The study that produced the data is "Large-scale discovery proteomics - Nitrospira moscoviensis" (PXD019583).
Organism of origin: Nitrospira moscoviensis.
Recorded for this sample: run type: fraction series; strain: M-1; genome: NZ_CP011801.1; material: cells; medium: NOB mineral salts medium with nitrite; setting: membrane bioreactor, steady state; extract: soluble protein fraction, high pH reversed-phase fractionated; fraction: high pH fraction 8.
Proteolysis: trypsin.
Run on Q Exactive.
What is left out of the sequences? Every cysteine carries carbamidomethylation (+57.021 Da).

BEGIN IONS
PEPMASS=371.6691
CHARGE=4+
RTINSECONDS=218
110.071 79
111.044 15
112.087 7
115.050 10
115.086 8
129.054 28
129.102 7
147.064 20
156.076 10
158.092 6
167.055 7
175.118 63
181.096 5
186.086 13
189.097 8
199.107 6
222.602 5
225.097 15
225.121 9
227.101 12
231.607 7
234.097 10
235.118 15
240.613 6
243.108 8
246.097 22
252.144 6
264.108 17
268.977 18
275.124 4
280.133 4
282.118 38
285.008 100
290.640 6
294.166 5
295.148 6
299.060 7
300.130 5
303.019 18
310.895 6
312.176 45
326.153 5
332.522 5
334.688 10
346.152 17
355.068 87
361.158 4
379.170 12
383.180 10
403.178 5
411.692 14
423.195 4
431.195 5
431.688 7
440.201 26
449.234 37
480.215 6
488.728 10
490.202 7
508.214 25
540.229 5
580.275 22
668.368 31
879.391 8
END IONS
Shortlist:
* GSHPEPGGGQMHHR (prob. 99%)
Modifications: none; Mass error: -4.2 ppm; Explained intensity: 54%; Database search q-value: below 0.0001; Source protein: DUF1579 domain-containing protein (NITMOv2_0449, A0A0K2G7H0); Residues: 150-163; Organism: Nitrospira moscoviensis; Precursor neutral mass: 1482.647 Da
Peak identities: 110.07: Imm-H, 112.09: Imm-R-NH3, 115.05: internal GG, 158.09: y1-NH3, 175.12: y1, 186.09: internal GQ, 199.11: internal PE-CO, 225.10: internal SH, 225.12: y3++, 227.10: internal PE, 235.12: internal HP, 243.11: internal GGQ, 264.11: b3-H2O, 275.12: internal HH, 282.12: b3, 290.64: y4++, 294.17: y2-H2O, 295.15: y2-NH3, 300.13: internal GGGQ, 312.18: y2, 326.15: y9+++, 361.16: b4-H2O, 379.17: b4, 383.18: y6++, 403.18: y7-NH3++, 411.69: y7++, 431.69: y8-NH3++, 440.20: y8++, 449.23: y3, 480.22: y9-NH3++, 488.73: y9++, 490.20: b5-H2O, 508.21: b5, 580.28: y4, 879.39: y8